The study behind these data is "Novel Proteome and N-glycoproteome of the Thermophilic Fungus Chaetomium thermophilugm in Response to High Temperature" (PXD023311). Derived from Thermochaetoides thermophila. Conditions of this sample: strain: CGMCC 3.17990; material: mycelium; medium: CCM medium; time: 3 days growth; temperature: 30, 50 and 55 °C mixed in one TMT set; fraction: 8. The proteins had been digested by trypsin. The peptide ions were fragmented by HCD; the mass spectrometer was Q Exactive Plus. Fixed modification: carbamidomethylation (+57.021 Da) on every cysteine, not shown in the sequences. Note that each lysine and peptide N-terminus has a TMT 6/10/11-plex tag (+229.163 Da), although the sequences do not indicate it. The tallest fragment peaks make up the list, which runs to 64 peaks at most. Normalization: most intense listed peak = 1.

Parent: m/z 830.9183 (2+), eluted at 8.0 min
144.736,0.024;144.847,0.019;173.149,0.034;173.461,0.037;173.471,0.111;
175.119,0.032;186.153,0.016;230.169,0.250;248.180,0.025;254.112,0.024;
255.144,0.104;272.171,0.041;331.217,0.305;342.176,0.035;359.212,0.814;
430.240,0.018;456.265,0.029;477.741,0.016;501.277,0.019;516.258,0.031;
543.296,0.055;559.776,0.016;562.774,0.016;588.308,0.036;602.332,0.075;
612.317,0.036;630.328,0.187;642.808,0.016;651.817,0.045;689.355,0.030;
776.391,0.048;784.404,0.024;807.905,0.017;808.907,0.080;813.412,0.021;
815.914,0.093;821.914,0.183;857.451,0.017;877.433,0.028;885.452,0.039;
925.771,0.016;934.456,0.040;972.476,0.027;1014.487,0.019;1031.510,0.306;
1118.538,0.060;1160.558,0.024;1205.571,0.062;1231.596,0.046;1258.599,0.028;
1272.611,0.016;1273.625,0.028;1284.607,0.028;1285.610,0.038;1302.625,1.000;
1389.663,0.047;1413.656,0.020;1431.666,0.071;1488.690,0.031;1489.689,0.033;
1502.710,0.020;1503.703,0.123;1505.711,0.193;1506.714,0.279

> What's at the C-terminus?
Arginine, i.e. R.

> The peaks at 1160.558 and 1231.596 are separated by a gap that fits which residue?
Observed difference: 71.038. Matching residue: alanine (A). Residue mass: 71.037.

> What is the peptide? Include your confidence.
EPSSPGTSTSAASPR
Confidence: 99%

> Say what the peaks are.
175.119 [y1]; 272.171 [y2]; 430.240 [y4]; 501.277 [y5]; 588.308 [y6]; 689.355 [y7]; 776.391 [y8]; 877.433 [y9]; 934.456 [y10]; 1031.510 [y11]; 516.258 [y11^2]; 1118.538 [y12]; 559.776 [y12^2]; 1205.571 [y13]; 651.817 [y14^2]; 359.212 [b1]; 456.265 [b2]; 543.296 [b3]; 630.328 [b4]; 784.404 [b6]; 885.452 [b7]; 972.476 [b8]; 1160.558 [b10]; 1231.596 [b11]; 1302.625 [b12]; 1389.663 [b13]; 255.144 [y2-NH3]; 342.176 [y3-NH3]; 1014.487 [y11-NH3]; 1285.610 [y14-NH3]; 642.808 [y14-H2O^2]; 612.317 [b4-H2O]; 331.217 [a1]; 602.332 [a4]; 857.451 [a7]; 821.914 [p-H2O^2]; 230.169 [whole tag]

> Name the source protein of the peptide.
Protein sip5 (CTHT_0046520, G0S9N4, Chaetomium thermophilum), residues 642 to 656.

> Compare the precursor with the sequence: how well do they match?
With a calculated m/z of 830.9206, the error comes to -2.8 ppm.